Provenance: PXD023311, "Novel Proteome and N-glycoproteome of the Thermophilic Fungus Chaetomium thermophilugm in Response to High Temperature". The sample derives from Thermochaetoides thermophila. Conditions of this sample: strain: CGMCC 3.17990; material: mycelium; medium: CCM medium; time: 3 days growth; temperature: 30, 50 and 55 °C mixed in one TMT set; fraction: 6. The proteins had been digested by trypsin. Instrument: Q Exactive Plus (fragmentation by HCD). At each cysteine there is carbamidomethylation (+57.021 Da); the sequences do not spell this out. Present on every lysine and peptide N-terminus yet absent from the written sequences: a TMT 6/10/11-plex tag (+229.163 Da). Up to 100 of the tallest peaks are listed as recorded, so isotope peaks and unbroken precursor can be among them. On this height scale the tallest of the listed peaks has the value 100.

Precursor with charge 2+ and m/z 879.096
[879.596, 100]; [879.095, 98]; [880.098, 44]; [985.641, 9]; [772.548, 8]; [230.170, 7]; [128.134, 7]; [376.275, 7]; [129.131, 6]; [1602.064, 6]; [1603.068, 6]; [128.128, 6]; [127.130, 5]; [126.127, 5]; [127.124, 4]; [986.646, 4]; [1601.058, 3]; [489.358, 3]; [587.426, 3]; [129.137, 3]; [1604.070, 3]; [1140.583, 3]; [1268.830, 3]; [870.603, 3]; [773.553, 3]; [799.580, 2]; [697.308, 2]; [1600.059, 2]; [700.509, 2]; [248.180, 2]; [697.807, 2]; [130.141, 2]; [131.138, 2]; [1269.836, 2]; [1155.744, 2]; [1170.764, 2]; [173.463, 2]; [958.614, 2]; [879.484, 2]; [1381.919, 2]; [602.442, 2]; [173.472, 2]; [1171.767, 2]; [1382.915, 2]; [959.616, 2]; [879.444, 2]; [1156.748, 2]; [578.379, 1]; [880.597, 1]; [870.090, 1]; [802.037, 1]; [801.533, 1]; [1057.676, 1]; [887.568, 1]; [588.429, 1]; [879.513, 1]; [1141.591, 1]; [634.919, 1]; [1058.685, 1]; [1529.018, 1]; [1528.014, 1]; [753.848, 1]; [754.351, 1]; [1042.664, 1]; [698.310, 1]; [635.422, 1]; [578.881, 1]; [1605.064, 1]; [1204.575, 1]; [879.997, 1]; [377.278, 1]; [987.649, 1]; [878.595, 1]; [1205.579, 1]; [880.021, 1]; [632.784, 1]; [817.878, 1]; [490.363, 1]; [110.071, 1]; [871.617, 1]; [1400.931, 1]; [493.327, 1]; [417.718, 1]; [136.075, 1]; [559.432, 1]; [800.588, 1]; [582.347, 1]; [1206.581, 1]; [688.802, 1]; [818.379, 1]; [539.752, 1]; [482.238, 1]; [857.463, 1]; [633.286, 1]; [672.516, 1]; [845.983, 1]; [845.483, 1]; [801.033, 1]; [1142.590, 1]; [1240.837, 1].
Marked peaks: [(376.275, "y(1)+ +K"), (489.358, "y(2)+ +I"), (602.442, "y(3)+ +I"), (772.548, "y(5)+ +GL"), (887.568, "y(6)+ +D"), (958.614, "y(7)+ +A"), (1057.676, "y(8)+ +V"), (1170.764, "y(9)+ +L"), (587.426, "b(1)+ +K"), (700.509, "b(2)+ +L"), (799.580, "b(3)+ +V"), (985.641, "b(5)+ +AD"), (493.327, "b(5)++"), (1042.664, "b(6)+ +G"), (1155.744, "b(7)+ +L"), (578.379, "b(7)++"), (1268.830, "b(8)+ +I"), (634.919, "b(8)++"), (1381.919, "b(9)+ +I"), (559.432, "a(1)+"), (672.516, "a(2)+"), (1240.837, "a(8)+"), (870.090, "prec-H2O++"), (879.095, "prec++"), (230.170, "intact tag"), (126.127, "tag reporter"), (127.124, "tag reporter"), (127.130, "tag reporter"), (128.128, "tag reporter"), (128.134, "tag reporter"), (129.131, "tag reporter"), (129.137, "tag reporter"), (130.141, "tag reporter"), (131.138, "tag reporter"), (377.278, "y(1)+ M+1"), (490.363, "y(2)+ M+1"), (578.881, "b(7)++ M+1"), (588.429, "b(1)+ M+1"), (635.422, "b(8)++ M+1"), (773.553, "y(5)+ M+1"), (800.588, "b(3)+ M+1"), (959.616, "y(7)+ M+1"), (986.646, "b(5)+ M+1"), (987.649, "b(5)+ M+2"), (1058.685, "y(8)+ M+1"), (1156.748, "b(7)+ M+1"), (1171.767, "y(9)+ M+1"), (1269.836, "b(8)+ M+1"), (1382.915, "b(9)+ M+1")]
Top hit: KLVADGLIIK [0.99]
Elemental formula: C74[13C]12H152N15[15N]3O19; Theoretical neutral mass: 1756.1795 Da; Share of listed intensity explained: 52%; From protein: Ribosomal protein L19 (CTHT_0047080, G0S9T3); Residues: 2749-2758; Organism: Chaetomium thermophilum; Order taken from the database: none